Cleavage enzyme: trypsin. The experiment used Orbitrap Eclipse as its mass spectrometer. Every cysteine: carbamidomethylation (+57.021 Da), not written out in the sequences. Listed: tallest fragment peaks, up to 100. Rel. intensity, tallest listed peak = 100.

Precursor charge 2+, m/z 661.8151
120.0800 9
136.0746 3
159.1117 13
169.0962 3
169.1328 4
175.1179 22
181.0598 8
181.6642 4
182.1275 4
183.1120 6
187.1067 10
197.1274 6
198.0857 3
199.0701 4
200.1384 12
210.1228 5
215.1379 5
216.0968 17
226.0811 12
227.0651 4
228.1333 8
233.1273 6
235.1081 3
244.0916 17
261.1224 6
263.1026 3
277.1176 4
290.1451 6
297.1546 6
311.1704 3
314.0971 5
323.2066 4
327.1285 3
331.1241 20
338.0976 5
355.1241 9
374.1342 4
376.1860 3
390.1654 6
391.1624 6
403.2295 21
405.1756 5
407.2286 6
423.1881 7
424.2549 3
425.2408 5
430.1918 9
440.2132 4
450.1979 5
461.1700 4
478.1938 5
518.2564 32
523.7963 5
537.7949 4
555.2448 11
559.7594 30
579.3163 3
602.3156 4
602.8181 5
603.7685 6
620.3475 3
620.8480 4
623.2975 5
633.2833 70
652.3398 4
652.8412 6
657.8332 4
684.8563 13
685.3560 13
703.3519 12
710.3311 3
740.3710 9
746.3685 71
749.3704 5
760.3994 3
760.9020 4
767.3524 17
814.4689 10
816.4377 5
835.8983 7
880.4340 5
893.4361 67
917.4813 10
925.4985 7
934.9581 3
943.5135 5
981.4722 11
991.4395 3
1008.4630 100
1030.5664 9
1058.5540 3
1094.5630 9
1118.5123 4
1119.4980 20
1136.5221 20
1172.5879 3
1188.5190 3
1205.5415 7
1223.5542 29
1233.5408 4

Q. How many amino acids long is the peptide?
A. Its length is 11 residues.

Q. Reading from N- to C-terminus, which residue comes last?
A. The residue is arginine (R).

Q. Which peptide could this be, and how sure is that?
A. VSQDFLDDLDR
Posterior probability: 99%

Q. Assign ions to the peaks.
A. {"1008.4630": "y8", "746.3685": "y6", "633.2833": "y5", "893.4361": "y7", "518.2564": "y4", "559.7594": "y9-H2O²⁺", "1223.5542": "y10", "175.1179": "y1", "403.2295": "y3", "1119.4980": "y9-NH3", "331.1241": "int SQD", "1136.5221": "y9", "244.0916": "int QD", "216.0968": "int SQ", "159.1117": "a2", "187.1067": "b2", "430.1918": "b4", "120.0800": "F immonium", "1205.5415": "y10-H2O", "290.1451": "y2", "391.1624": "int QDF", "297.1546": "b3-H2O", "603.7685": "y10-NH3²⁺", "478.1938": "int SQDF", "1118.5123": "y9-H2O", "198.0857": "int SQ-H2O", "991.4395": "y8-NH3", "376.1860": "int DFL", "263.1026": "int DF", "169.0962": "b2-H2O", "235.1081": "int DF-CO"}
Likely also present: QVITLGSPFGM[+15.9949]R, 2+, precursor 661.35. Ions: b2 228.1333, y5 623.2975, y6 710.3311, y7 767.3524, y8 880.4340, y10 1094.5630